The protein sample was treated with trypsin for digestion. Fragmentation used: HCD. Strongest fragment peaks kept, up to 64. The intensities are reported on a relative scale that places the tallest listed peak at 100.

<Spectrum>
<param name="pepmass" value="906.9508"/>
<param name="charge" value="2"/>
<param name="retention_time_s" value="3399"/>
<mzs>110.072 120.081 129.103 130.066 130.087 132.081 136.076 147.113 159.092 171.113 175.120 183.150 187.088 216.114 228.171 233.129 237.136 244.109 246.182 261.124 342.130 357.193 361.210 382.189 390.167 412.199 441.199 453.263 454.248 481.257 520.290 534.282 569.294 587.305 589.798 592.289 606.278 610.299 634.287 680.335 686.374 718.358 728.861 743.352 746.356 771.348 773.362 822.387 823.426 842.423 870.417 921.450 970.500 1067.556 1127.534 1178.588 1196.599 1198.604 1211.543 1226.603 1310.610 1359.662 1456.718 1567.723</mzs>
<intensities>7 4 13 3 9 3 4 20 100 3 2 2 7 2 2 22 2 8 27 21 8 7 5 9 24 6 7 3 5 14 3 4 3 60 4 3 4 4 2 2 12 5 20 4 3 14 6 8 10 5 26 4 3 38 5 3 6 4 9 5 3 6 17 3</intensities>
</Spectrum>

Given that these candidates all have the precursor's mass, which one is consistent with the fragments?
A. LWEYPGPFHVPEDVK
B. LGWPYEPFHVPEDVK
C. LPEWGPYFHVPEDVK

The answer is B, LGWPYEPFHVPEDVK. Match counts for b and y ions: 13 for A, 21 for B and 11 for C.

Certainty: 0.99
Assignments: 147.113 [y1], 246.182 [y2], 361.210 [y3], 587.305 [y5], 686.374 [y6], 823.426 [y7], 970.500 [y8], 1067.556 [y9], 534.282 [y9++], 1196.599 [y10], 1359.662 [y11], 680.335 [y11++], 1456.718 [y12], 728.861 [y12++], 171.113 [b2], 357.193 [b3], 454.248 [b4], 746.356 [b6], 1127.534 [b9], 1226.603 [b10], 1567.723 [b13], 129.103 [y1-H2O], 130.087 [y1-NH3], 228.171 [y2-H2O], 569.294 [y5-H2O], 1178.588 [y10-H2O], 589.798 [y10-H2O++], 718.358 [a6], 1198.604 [a10], 216.114 [GW-CO internal], 233.129 [PY-CO internal], 237.136 [HV internal], 244.109 [GW internal], 261.124 [PY internal], 342.130 [PED internal], 382.189 [PFH internal], 390.167 [PYE internal], 441.199 [VPED internal], 481.257 [PFHV internal], 634.287 [PYEPF internal], 771.348 [PYEPFH internal], 110.072 [imm. H], 120.081 [imm. F], 136.076 [imm. Y], 159.092 [imm. W]